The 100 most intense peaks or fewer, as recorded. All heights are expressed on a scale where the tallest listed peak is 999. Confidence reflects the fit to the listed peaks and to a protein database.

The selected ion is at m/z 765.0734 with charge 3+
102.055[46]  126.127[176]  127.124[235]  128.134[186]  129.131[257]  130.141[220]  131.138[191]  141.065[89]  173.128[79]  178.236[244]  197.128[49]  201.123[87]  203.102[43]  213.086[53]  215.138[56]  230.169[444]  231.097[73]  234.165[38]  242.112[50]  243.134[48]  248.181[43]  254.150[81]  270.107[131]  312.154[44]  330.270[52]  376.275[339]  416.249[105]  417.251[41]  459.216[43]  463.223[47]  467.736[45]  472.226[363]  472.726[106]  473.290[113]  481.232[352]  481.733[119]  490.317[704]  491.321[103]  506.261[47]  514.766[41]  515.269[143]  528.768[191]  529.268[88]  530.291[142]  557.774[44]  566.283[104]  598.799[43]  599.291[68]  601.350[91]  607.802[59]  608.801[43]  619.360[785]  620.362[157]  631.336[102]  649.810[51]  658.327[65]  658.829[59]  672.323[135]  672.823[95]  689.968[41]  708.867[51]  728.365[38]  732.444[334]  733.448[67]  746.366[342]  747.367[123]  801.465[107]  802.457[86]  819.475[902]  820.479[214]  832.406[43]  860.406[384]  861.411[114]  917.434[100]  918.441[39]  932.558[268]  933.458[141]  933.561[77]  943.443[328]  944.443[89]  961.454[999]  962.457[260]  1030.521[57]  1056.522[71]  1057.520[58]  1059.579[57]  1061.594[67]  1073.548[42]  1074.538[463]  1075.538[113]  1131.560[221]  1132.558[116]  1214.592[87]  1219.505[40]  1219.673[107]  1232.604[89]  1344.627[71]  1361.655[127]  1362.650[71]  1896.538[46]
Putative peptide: (+229.16)-WNTDNTLGTEISLENK(+229.16) [confident, 99%]
PTMs: a TMT 6/10/11-plex tag on the N-terminus and a TMT 6/10/11-plex tag on K16
Molecular formula: C94[13C]8H163N23[15N]2O34
Bonds covered: 15 of 15
From protein: Non-selective voltage-gated ion channel VDAC3 (VDAC3, A0ABI7ZET3)
Position in protein: 75-90
Observed mass: 2292.198 Da
Residues whose order the peaks leave open: none
Assigned peaks: b6+ at 961.454; y5+ at 819.475; y3+ at 619.360; y2+ at 490.317; b7+ at 1074.538; tag ion at 230.169; b5+ at 860.406; b4+ at 746.366; y1+ at 376.275; y4+ at 732.444; b6-H2O+ at 943.443; y6+ at 932.558; b6+ iso1 at 962.457; reporter at 129.131; reporter at 127.124; b8+ at 1131.560; reporter at 130.141; y5+ iso1 at 820.479; reporter at 131.138; reporter at 128.134; reporter at 126.127; y3+ iso1 at 620.362; b2+ at 530.291; a6+ at 933.458; b10+ at 1361.655; b4+ iso1 at 747.367; b8+ iso1 at 1132.558; b5+ iso1 at 861.411; b7+ iso1 at 1075.538; y2-NH3+ at 473.290; y5-H2O+ at 801.465; y9+ at 1219.673; b1+ at 416.249; y2+ iso1 at 491.321; b3+ at 631.336; y3-H2O+ at 601.350; b6-H2O+ iso1 at 944.443; b9+ at 1232.604; int(IS) at 201.123; b9-H2O+ at 1214.592; int(IS-CO) at 173.128; y6+ iso1 at 933.561; int(TE) at 231.097; b7-H2O+ at 1056.522; b10+ iso1 at 1362.650; b10-NH3+ at 1344.627; y4+ iso1 at 733.448; y7+ at 1061.594; b7-H2O+ iso1 at 1057.520; int(TL) at 215.138; int(TE-H2O) at 213.086; int(TL-H2O) at 197.128; int(EI) at 243.134; immonium E at 102.055; int(TE-CO) at 203.102; b1+ iso1 at 417.251

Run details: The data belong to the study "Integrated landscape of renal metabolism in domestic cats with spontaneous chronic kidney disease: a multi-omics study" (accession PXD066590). Sample species: Felis catus. The sample: material: kidney cortex. Digestion enzyme: trypsin. The spectra were recorded on Orbitrap Fusion Lumos.